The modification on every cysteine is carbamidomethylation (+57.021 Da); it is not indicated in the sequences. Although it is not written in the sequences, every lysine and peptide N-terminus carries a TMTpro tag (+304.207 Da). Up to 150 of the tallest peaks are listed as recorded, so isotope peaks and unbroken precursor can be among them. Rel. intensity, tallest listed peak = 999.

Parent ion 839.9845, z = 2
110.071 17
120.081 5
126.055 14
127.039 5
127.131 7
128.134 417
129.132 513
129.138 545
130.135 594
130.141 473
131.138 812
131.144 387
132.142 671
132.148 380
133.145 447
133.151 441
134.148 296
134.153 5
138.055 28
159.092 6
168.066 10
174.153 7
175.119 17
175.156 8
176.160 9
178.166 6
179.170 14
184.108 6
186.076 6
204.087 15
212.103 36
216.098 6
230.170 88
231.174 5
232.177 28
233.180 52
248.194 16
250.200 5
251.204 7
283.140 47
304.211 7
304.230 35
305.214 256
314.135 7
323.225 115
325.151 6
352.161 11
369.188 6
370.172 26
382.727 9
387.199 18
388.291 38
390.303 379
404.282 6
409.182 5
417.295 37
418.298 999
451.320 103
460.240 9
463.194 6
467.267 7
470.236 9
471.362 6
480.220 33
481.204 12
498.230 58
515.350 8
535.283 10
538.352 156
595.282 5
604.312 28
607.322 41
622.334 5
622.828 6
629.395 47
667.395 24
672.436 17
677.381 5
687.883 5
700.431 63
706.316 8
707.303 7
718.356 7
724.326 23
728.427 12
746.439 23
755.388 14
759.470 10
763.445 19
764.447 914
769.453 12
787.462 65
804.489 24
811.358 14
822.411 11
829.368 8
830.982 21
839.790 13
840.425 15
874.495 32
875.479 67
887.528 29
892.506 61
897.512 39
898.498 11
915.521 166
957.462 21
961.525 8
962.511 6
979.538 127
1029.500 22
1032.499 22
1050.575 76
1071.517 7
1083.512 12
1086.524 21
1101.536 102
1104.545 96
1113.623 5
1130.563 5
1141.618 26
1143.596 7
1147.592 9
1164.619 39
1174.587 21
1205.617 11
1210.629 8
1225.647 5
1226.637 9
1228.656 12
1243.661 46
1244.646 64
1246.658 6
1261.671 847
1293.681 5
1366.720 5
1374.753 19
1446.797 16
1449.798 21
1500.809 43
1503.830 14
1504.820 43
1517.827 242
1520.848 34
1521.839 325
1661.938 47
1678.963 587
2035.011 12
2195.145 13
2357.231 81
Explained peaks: 451.32 = y1, 538.35 = y2, 667.40 = y3, 764.45 = y4, 892.51 = y5, 979.54 = y6, 1050.58 = y7, 1164.62 = y8, 1261.67 = y9, 418.30 = b1, 515.35 = b2, 629.40 = b3, 700.43 = b4, 787.46 = b5, 915.52 = b6, 1141.62 = b8, 1228.66 = b9, 746.44 = y4-H2O, 874.50 = y5-H2O, 875.48 = y5-NH3, 961.53 = y6-H2O, 962.51 = y6-NH3, 1147.59 = y8-NH3, 1243.66 = y9-H2O, 1244.65 = y9-NH3, 622.33 = y9-H2O++, 622.83 = y9-NH3++, 769.45 = b5-H2O, 897.51 = b6-H2O, 898.50 = b6-NH3, 1210.63 = b9-H2O, 390.30 = a1, 672.44 = a4, 759.47 = a5, 887.53 = a6, 1113.62 = a8, 830.98 = precursor-H2O++, 1678.96 = precursor, 184.11 = internal PN-CO, 212.10 = internal PN, 216.10 = internal SQ, 283.14 = internal PNA, 314.14 = internal PES, 370.17 = internal PNAS, 498.23 = internal PNASQ, 595.28 = internal PNASQP, 305.21 = tag ion, 127.13 = reporter ion, 128.13 = reporter ion, 129.13 = reporter ion, 129.14 = reporter ion, 130.14 = reporter ion, 130.14 = reporter ion, 131.14 = reporter ion, 131.14 = reporter ion, 132.14 = reporter ion, 132.15 = reporter ion, 133.15 = reporter ion, 133.15 = reporter ion, 134.15 = reporter ion, 134.15 = reporter ion
Assignment: IPNASQPESK, 99%
PTMs: only the fixed ones
Chemical formula: C61[13C]14H125N15[15N]4O23
Calculated mass: 1677.9547 Da
Mass error: -0.1 ppm
Intensity explained: 83%
Bonds covered: 9 of 9
Observed mass: 1677.954 Da
Termini: one end was not made by the enzyme
Order not fixed by the main ion series: none

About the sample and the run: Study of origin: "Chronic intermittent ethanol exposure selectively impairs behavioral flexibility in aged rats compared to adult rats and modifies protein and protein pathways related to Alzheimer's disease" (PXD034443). Origin (species): Rattus norvegicus. Sample conditions: material: hippocampus; time: aged (70 weeks old at start); tmt mix: ethanol gavage and water gavage rats; fraction: 4. Proteins were proteolysed with trypsin. What were the spectra measured on? Q Exactive HF.